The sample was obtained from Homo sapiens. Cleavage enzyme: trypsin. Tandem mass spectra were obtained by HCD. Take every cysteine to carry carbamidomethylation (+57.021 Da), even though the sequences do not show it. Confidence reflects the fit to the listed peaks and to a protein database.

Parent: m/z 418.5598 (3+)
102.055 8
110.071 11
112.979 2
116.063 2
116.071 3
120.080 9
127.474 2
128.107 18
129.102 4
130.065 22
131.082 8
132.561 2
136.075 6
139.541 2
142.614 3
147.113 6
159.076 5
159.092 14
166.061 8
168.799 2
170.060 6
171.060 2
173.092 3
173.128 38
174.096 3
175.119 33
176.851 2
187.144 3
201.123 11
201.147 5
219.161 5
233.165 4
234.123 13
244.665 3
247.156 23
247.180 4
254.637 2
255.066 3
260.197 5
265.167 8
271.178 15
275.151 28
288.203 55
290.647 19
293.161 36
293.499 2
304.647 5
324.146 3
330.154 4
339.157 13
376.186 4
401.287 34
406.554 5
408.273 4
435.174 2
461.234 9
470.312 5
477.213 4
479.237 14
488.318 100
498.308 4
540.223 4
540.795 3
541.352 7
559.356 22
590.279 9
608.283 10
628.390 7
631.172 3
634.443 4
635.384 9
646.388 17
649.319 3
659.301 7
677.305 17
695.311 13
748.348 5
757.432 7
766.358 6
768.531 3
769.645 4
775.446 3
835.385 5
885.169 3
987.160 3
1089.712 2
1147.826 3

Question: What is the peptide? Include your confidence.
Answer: {"(ac)-IHWESASLLR": 0.99}

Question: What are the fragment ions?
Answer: 102.055 (E immonium); 110.071 (H immonium); 128.107 (a1); 131.082 (internal SA-CO); 159.076 (internal SA); 159.092 (W immonium); 173.128 (internal SL-CO); 175.119 (y1); 201.123 (internal SL); 201.147 (y3²⁺); 244.665 (y4²⁺); 265.167 (a2); 271.178 (y2-NH3); 275.151 (b2-H2O); 288.203 (y2); 293.161 (b2); 304.647 (b4²⁺); 324.146 (internal HW); 339.157 (b5-H2O²⁺); 401.287 (y3); 461.234 (b3-H2O); 470.312 (y4-H2O); 479.237 (b3); 488.318 (y4); 540.223 (internal HWES); 559.356 (y5); 608.283 (b4); 646.388 (y6); 677.305 (b5-H2O); 695.311 (b5); 748.348 (b6-H2O); 766.358 (b6)

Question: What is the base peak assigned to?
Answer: m/z 488.318 is due to y4, that is, the last 4 residues (SLLR), charge 1+.

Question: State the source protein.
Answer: Complement C3 (C3, P01024), residues 1311 to 1320.